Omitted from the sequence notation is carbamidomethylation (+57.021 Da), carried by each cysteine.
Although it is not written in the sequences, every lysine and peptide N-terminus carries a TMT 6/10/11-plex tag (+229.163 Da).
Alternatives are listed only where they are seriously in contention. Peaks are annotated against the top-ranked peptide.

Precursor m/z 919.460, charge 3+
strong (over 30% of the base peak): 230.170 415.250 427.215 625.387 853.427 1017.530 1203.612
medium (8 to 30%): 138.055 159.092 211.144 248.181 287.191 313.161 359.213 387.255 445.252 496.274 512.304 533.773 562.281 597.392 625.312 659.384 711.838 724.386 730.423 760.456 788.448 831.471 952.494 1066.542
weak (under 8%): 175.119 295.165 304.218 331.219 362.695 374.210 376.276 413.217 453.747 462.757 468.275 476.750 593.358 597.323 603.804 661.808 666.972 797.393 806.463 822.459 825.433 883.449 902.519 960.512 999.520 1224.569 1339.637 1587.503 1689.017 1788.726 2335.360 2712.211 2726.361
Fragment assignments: 159.092 (imm(W)); 175.119 (y1); 230.170 (intact tag); 313.161 (b3^2); 331.219 (a1); 359.213 (b1); 362.695 (b4^2); 374.210 (y4); 427.215 (b5^2); 445.252 (y5); 468.275 (a2); 476.750 (b6^2); 496.274 (b2); 533.773 (b7^2); 562.281 (b8^2); 597.323 (a3); 603.804 (b9-H2O^2); 625.312 (b3); 659.384 (y7); 661.808 (b10-NH3^2); 711.838 (b11-H2O^2); 724.386 (b4); 730.423 (y8); 825.433 (a5); 831.471 (y9); 853.427 (b5); 952.494 (b6); 960.512 (y10); 999.520 (y11-H2O); 1017.530 (y11); 1066.542 (b7); 1203.612 (y12); 1339.637 (b10)
Candidate: EHEVEVNGTDTLWGETALTAAAGR, near certain
Mods: only the fixed ones
Formula: C115[13C]4H187N32[15N]O42
Explained intensity: 57%
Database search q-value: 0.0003

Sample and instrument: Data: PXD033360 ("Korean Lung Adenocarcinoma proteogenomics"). Organism: Homo sapiens. Digestion of the proteins employed trypsin. Spectra were recorded on Q Exactive using HCD fragmentation.